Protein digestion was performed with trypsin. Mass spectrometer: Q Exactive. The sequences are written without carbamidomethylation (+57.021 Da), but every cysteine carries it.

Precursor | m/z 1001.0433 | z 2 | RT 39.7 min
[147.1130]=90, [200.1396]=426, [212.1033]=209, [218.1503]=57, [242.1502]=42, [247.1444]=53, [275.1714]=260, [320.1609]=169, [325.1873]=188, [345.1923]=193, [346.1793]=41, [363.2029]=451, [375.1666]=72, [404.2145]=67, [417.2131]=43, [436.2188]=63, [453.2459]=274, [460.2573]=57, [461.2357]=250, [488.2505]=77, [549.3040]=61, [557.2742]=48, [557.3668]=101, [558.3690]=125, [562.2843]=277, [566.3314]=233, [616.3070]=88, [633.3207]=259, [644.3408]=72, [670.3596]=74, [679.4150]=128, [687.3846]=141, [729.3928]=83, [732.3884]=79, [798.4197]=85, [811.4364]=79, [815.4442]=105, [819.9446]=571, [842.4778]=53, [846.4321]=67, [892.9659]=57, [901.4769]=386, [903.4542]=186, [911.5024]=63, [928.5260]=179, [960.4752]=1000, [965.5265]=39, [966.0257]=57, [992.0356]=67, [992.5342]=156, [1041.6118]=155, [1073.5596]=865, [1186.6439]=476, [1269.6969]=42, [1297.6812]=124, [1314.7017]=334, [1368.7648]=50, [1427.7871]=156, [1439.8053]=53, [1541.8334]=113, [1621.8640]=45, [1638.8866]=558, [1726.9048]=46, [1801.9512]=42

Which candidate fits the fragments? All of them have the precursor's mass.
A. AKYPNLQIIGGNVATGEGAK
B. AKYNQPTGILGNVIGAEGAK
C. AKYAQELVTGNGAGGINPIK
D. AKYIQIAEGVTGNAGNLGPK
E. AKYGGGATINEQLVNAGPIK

A = AKYPNLQIIGGNVATGEGAK. b and y ions with a match: 32 for A, 12 for B, 10 for C, 9 for D and 8 for E.

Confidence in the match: almost certain, 99%
Fragment ions: y1 = 147.11, b2 = 200.14, int(PN) = 212.10, y2 = 218.15, int(LQ) = 242.15, y3 = 275.17, int(PNL) = 325.19, b3-H2O = 345.19, b3-NH3 = 346.18, b3 = 363.20, int(YPN) = 375.17, y4 = 404.21, int(PNLQ) = 453.25, b4 = 460.26, y5 = 461.24, int(YPNL) = 488.25, b5-NH3 = 557.27, y6 = 562.28, int(PNLQI) = 566.33, y7 = 633.32, b6-NH3 = 670.36, int(PNLQII) = 679.42, b6 = 687.38, y8 = 732.39, b7-NH3 = 798.42, y17-NH3 2+ = 811.44, b7 = 815.44, y17 2+ = 819.94, y9 = 846.43, y18-NH3 2+ = 892.97, y18 2+ = 901.48, y10 = 903.45, b8-NH3 = 911.50, b8 = 928.53, y11 = 960.48, y19 2+ = 965.53, y19 2+ isotope = 966.03, prec-H2O 2+ = 992.04, prec-NH3 2+ = 992.53, b9 = 1041.61, y12 = 1073.56, y13 = 1186.64, b12 = 1269.70, y14-NH3 = 1297.68, y14 = 1314.70, b13 = 1368.76, y15 = 1427.79, b14 = 1439.81, y16 = 1541.83, y17-NH3 = 1621.86, y17 = 1638.89, b17 = 1726.90, y18 = 1801.95